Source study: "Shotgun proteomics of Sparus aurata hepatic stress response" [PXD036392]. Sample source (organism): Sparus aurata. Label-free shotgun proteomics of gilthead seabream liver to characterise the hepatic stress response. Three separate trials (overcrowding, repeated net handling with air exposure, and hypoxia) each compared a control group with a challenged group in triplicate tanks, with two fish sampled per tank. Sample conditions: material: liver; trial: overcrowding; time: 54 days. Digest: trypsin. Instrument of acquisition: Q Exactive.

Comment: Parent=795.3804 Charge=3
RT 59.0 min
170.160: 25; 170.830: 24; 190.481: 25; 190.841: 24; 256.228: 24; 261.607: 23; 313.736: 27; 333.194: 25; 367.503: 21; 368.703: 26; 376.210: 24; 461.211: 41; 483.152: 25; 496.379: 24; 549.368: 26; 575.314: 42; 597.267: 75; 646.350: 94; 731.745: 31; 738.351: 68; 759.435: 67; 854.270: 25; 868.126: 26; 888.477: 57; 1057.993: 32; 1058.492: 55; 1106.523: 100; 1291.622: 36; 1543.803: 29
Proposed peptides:
1. ATPGSERHEQTGNMELAEALSR, 0.90
Chemical formula: C96H158N32O37S | Calculated mass: 2383.1186 Da | Precursor mass error: +0.3 ppm | Explained intensity: 43% | Bonds covered: 7 of 21 | Order taken from the database: A1-T2, G4-Q10, T11-M14, E18-R22
Matched peaks: 575.314 [y5], 646.350 [y6], 759.435 [y7], 888.477 [y8], 1057.993 [y19^2], 1058.492 [y19^2+i], 1106.523 [y20^2], 1291.622 [y12]